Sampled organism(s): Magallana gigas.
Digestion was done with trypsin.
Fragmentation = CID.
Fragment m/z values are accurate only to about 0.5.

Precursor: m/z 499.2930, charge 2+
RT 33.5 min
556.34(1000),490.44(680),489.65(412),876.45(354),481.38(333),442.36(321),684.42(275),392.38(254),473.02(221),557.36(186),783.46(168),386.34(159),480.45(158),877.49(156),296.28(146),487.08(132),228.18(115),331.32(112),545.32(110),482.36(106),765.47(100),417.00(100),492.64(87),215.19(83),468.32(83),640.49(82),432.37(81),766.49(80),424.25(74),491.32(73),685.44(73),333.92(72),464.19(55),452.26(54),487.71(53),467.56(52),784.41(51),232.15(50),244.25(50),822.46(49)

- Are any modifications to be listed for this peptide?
  No, nothing to report.

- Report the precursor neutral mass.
  Evaluating 2 × (m/z − 1.00728) gives 996.571 Da.

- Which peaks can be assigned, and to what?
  {"232.15": "y2 +GR", "556.34": "y5 +PVQ", "684.42": "y6 +Q", "783.46": "y7 +V", "392.38": "y7++", "215.19": "b2 +LT", "442.36": "b4 +VQ", "765.47": "y7-H2O", "296.28": "b3-H2O", "424.25": "b4-H2O", "490.44": "prec-H2O++", "557.36": "y5 isotope", "685.44": "y6 isotope", "784.41": "y7 isotope"}

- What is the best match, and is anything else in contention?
  LTVQPVQGR
Reliability: confident, 99%
Other contenders: none found

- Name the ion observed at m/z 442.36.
  The peak at m/z 442.36 comes from b4, that is, the first 4 residues (LTVQ), charge 1+.

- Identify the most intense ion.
  m/z 556.34, ion y5, the last 5 residues (PVQGR), charge 1+.

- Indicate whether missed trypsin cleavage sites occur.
  None were missed.